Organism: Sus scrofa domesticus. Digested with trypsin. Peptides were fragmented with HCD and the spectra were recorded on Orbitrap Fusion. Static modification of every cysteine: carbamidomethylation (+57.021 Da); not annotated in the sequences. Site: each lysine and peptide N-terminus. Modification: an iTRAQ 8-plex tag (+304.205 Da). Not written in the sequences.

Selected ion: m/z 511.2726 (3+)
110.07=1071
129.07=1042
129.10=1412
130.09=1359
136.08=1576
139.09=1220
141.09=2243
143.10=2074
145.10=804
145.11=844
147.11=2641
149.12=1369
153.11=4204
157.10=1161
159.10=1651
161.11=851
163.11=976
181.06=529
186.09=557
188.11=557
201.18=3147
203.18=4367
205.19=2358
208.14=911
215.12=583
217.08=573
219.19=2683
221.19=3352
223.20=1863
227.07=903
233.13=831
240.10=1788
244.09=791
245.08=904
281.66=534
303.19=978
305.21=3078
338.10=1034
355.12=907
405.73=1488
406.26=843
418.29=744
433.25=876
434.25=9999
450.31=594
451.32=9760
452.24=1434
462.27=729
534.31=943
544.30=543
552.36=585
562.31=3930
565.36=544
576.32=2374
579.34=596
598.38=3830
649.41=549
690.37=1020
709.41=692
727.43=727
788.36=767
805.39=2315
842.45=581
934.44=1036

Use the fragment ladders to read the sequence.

For the precursor at m/z 511.2726 in charge state 3+, the neutral mass is 1530.796 Da.

Starting from water plus a proton (19.018), the y series reads from the C-terminus:
y1 451.32: +432.30 = K(+304.21)
y2 598.38: +147.06 = F
y3 727.43: +129.05 = E
y4 842.45: +115.02 = D
From the last y ion to the intact peptide (MH+): 689.35 = an unresolved gap

The b-ion series, read from the N-terminus, with a start of 1.007 (one proton):
b1 434.25: +433.24 = E with the terminal +304.21
b2 562.31: +128.06 = Q
b3 690.37: +128.06 = Q
b4 805.39: +115.02 = D
b5 934.44: +129.05 = E
The last b ion falls 579.35 short of MH+ minus water, which corresponds to possibly F + K(+304.21), or K(+304.21) + M(+15.99)

The match is EQQDEFK (calculated mass 1530.814 Da).

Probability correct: 0.99
Peak assignments:
* 406.26 = a1
* 434.25 = b1
* 451.32 = y1
* 534.31 = a2
* 544.30 = b2-H2O
* 562.31 = b2
* 598.38 = y2
* 690.37 = b3
* 709.41 = y3-H2O
* 727.43 = y3
* 788.36 = b4-NH3
* 805.39 = b4
* 842.45 = y4
* 934.44 = b5